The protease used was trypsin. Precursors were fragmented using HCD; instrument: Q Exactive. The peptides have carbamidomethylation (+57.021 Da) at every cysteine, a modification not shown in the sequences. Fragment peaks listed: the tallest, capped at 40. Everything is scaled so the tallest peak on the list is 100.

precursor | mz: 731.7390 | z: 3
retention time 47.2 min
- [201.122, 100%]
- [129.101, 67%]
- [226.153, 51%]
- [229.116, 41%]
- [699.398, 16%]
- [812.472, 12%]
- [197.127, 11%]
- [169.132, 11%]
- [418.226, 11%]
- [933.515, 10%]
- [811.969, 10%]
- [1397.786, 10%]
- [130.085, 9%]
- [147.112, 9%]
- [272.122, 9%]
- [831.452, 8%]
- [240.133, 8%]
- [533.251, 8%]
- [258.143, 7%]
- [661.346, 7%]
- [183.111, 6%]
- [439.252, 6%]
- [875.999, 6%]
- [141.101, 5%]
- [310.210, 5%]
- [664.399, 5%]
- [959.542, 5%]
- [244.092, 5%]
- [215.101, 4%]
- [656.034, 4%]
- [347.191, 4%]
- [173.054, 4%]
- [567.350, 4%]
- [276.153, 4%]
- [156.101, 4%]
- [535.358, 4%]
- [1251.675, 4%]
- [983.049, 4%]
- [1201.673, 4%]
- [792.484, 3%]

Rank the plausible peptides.
DLVDGAPKPVLEKVAKDAAEK
Probability correct: 99%

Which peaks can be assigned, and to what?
{"y1-H2O": 129.101, "y1-NH3": 130.085, "y1": 147.112, "int PV-CO": 169.132, "int DG": 173.054, "int PV": 197.127, "a2": 201.122, "int VD": 215.101, "int PK": 226.153, "b2": 229.116, "int DGA": 244.092, "y2-H2O": 258.143, "int VDG": 272.122, "y2": 276.153, "int PVL": 310.210, "y3": 347.191, "y4": 418.226, "int PVLE": 439.252, "y5": 533.251, "int PKPVL": 535.358, "y6": 661.346, "int PKPVLE": 664.399, "y13²⁺": 699.398, "y15²⁺": 811.969, "y15²⁺ M+1": 812.472, "y8": 831.452, "y17²⁺": 875.999, "y18²⁺": 933.515, "y9": 959.542, "y19²⁺": 983.049, "y11": 1201.673, "y13": 1397.786}